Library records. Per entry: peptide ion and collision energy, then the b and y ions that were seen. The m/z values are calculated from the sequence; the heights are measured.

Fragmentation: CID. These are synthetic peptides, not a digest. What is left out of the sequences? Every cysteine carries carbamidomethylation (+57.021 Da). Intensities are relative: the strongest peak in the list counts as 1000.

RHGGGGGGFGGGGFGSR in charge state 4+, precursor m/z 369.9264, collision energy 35
175.119 [20] "y1"
204.609 [20] "b4++"
233.624 [120] "y4++"
262.151 [110] "y2"
290.646 [80] "y6++"
294.167 [20] "b2"
299.807 [140] "b11+++"
318.652 [20] "b8++"
319.172 [810] "y3"
337.822 [300] "b13+++"
347.667 [60] "y8++"
351.189 [10] "b3"
386.844 [360] "b14+++"
392.186 [70] "b9++"
405.852 [60] "b15+++"
421.201 [180] "y9++"
434.862 [20] "b16+++"
440.866 [10] "y16+++"
449.207 [150] "b11++"
449.712 [70] "y10++"
466.241 [180] "y4"
478.223 [140] "y11++"
506.733 [1000] "y12++"
523.262 [60] "y5"
580.284 [30] "y6"
637.305 [10] "y7"

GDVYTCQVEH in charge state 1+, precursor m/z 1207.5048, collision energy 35
384.188 [30] "y3"
512.246 [50] "y4"
536.235 [40] "b5"
672.277 [150] "y5"
696.266 [40] "b6"
773.325 [250] "y6"
824.324 [140] "b7"
923.393 [370] "b8"
936.388 [220] "y7"
1035.456 [1000] "y8"
1052.435 [360] "b9"

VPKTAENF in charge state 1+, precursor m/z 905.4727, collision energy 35
325.223 [140] "b3"
409.172 [20] "y3"
426.271 [170] "b4"
480.209 [30] "y4"
497.308 [150] "b5"
581.257 [70] "y5"
626.351 [690] "b6"
709.352 [1000] "y6"
740.394 [590] "b7"
806.404 [380] "y7"

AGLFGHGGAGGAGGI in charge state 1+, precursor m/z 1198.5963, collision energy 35
431.225 [20] "y6"
559.283 [10] "y8"
583.299 [290] "b6"
616.305 [240] "y9"
640.320 [160] "b7"
697.342 [150] "b8"
753.364 [300] "y10"
768.379 [620] "b9"
810.385 [470] "y11"
825.400 [220] "b10"
882.422 [380] "b11"
953.459 [1000] "b12"
957.454 [340] "y12"
1010.480 [350] "b13"
1067.502 [500] "b14"
1070.538 [160] "y13"
1127.559 [120] "y14"